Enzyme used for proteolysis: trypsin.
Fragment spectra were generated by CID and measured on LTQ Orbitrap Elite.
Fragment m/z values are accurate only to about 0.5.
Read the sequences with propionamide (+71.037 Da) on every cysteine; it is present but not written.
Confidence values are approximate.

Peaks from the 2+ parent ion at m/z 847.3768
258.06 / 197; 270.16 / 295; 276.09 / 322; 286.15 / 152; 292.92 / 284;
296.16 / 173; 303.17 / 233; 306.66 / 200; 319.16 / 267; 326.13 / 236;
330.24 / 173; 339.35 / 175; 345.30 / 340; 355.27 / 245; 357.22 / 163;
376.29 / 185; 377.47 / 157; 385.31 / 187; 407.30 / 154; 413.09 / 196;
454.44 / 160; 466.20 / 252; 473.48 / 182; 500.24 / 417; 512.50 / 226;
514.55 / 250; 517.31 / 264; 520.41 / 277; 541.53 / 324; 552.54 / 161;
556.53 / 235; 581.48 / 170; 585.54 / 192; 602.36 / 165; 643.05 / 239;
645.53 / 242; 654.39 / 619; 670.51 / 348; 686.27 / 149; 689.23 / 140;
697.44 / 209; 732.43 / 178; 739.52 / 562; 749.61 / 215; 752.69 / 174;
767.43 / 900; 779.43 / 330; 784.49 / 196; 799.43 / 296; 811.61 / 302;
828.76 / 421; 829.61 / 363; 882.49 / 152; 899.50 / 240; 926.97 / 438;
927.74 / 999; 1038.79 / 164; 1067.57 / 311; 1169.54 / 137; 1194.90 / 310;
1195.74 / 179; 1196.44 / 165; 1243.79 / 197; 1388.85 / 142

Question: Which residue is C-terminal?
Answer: R, arginine.

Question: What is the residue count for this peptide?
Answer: Length: 16 residues.

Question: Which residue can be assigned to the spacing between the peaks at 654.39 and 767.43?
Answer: A gap of 113.04 fits leucine or isoleucine (L/I), residue mass 113.08.

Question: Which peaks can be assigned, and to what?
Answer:
258.06: a3
286.15: b3
319.16: y3
357.22: a4
385.31: b4
466.20: y4
500.24: b5
654.39: b7
670.51: y6
767.43: b8
799.43: y7
927.74: y8
1194.90: y11
1195.74: y11+i

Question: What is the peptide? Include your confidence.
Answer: {"(-17.03)-QSSVDPGIQEGM(+15.99)FGSR": 0.95}